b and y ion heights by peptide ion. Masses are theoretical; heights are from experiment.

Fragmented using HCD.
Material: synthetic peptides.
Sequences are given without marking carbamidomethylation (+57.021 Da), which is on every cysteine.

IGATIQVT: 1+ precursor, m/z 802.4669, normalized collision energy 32
120.07|24 (y1)
171.11|12 (b2)
242.15|76 (b3)
343.20|100 (b4)
347.19|19 (y3)
456.28|22 (b5)
584.34|28 (b6)
683.41|16 (b7)

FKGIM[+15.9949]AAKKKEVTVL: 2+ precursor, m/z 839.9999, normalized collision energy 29
231.17|3 (y2)
276.17|10 (b2)
332.22|2 (y3)
333.19|5 (b3)
446.28|3 (b4)
624.86|6 (b11++)
664.35|3 (b6)
673.91|3 (y12++)
674.39|31 (b12++)
688.42|3 (y6)
702.42|14 (y13++)
724.92|34 (b13++)
735.39|3 (b7)
766.47|4 (y14++)
774.45|100 (b14++)
816.52|7 (y7)
863.48|3 (b8)
944.61|5 (y8)
991.58|3 (b9)
1015.65|5 (y9)
1086.69|4 (y10)
1233.72|6 (y11)
1248.71|3 (b11)
1347.78|4 (b12)
1403.83|4 (y13)

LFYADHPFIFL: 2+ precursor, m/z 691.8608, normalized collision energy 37
132.10|41 (y1)
261.16|90 (b2)
279.17|100 (y2)
374.18|1 (b6++)
392.25|4 (y3)
424.22|11 (b3)
495.26|12 (b4)
610.29|20 (b5)
636.38|21 (y5)
747.35|74 (b6)
773.43|4 (y6)
844.40|57 (b7)
888.46|2 (y7)
959.50|7 (y8)
991.47|72 (b8)
1104.55|23 (b9)
1122.56|15 (y9)
1251.62|2 (b10)
1269.63|3 (y10)

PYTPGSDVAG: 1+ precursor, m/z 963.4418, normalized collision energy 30
261.12|13 (b2)
362.17|16 (b3)
602.28|100 (y7)
703.33|23 (y8)
718.30|8 (b7)
817.37|9 (b8)

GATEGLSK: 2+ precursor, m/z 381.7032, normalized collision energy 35
129.07|36 (b2)
147.11|45 (y1)
230.11|6 (b3)
234.14|100 (y2)
347.23|16 (y3)
404.25|80 (y4)
533.29|43 (y5)
634.34|40 (y6)

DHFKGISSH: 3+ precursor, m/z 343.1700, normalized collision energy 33
156.08|100 (y1)
243.11|23 (y2)
253.09|66 (b2)
293.14|1 (b5++)
314.67|3 (y6++)
330.14|41 (y3)
388.21|1 (y7++)
400.16|16 (b3)
443.22|5 (y4)
500.25|13 (y5)
585.28|2 (b5)
628.34|2 (y6)

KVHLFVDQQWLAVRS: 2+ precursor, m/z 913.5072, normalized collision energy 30
228.17|4 (b2)
262.15|11 (y2)
361.22|4 (y3)
365.23|25 (b3)
432.26|14 (y4)
478.31|29 (b4)
545.34|7 (y5)
625.38|14 (b5)
724.45|11 (b6)
731.42|14 (y6)
799.93|100 (y13++)
839.48|14 (b7)
849.46|14 (y14++)
859.48|11 (y7)
860.99|11 (b14++)
987.54|39 (y8)
1095.59|4 (b9)
1102.56|39 (y9)
1201.63|36 (y10)
1348.70|64 (y11)
1461.78|21 (y12)

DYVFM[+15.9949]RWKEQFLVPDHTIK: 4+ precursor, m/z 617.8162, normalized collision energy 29
147.11|9 (y1)
249.66|2 (y4++)
260.20|2 (y2)
279.10|26 (b2)
355.70|45 (y6++)
361.24|3 (y3)
378.17|12 (b3)
405.23|3 (y7++)
467.22|2 (b10+++)
498.30|11 (y4)
516.24|2 (b11+++)
525.23|2 (b4)
571.78|2 (b8++)
599.33|3 (y10++)
613.33|8 (y5)
636.30|1 (b9++)
672.27|2 (b5)
697.70|4 (y16+++)
700.33|14 (b10++)
710.38|100 (y6)
730.72|8 (y17+++)
773.86|34 (b11++)
809.45|10 (y7)
828.37|2 (b6)
830.40|16 (b12++)
879.94|3 (b13++)
922.54|2 (y8)
1014.45|5 (b7)
1142.55|1 (b8)

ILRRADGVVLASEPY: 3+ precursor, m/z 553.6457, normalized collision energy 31
182.08|7 (y1)
279.13|99 (y2)
363.22|8 (b6++)
391.74|1 (b7++)
441.27|2 (b8++)
490.80|7 (b9++)
547.35|10 (b10++)
582.86|15 (b11++)
626.38|19 (b12++)
690.90|100 (b13++)
725.44|3 (b6)

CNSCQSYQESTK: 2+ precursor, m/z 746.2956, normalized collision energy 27
147.11|12 (y1)
248.16|16 (y2)
275.08|72 (b2)
335.19|41 (y3)
362.11|45 (b3)
464.24|35 (y4)
522.14|14 (b4)
565.74|8 (y9++)
592.29|32 (y5)
609.26|8 (y10++)
650.20|9 (b5)
666.28|4 (y11++)
755.36|34 (y6)
842.39|86 (y7)
900.30|5 (b7)
970.45|50 (y8)
1028.36|4 (b8)
1130.48|57 (y9)
1157.40|5 (b9)
1217.51|100 (y10)
1244.43|1 (b10)
1331.55|7 (y11)